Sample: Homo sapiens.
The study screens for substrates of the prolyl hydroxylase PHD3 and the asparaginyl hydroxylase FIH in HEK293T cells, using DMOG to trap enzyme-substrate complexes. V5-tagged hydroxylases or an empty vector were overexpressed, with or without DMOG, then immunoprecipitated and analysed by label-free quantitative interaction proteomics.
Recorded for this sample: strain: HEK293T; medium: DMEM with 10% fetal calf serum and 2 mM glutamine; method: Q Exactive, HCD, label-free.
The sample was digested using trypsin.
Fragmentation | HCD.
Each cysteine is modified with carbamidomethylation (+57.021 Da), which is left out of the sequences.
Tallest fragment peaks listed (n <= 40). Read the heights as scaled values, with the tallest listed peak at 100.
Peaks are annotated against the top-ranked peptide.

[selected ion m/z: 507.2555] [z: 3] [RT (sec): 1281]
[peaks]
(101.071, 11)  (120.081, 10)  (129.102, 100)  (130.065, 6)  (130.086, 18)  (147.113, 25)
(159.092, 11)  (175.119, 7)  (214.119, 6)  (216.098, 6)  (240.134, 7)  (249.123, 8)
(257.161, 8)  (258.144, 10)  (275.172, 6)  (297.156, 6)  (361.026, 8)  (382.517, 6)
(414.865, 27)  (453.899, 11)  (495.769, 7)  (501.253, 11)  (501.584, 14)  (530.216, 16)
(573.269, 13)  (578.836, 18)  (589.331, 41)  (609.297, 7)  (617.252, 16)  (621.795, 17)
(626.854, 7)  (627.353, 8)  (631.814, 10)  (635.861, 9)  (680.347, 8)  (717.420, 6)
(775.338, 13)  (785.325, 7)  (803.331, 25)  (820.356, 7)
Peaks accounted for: 147.113 (y1); 275.172 (y2); 589.331 (y6); 717.420 (y7); 495.769 (y9^2); 530.216 (b4); 617.252 (b5); 803.331 (b6); 129.102 (y1-18); 130.086 (y1-17); 257.161 (y2-18); 258.144 (y2-17); 609.297 (y11-17^2); 785.325 (b6-18); 775.338 (a6); 501.253 (prec-18^3); 501.584 (prec-17^3); 216.098 (int GAS); 101.071 (imm(Q)); 159.092 (imm(W))
Sequence: EREDSWKGASVQK
Match probability: 99%
Elemental formula: C64H102N20O23 | Monoisotopic mass: 1518.7427 Da | Explained intensity: 64% | Protein match: Trinucleotide repeat-containing gene 6B protein (TNRC6B, Q9UPQ9) | Organism: Homo sapiens | Observed mass: 1518.745 Da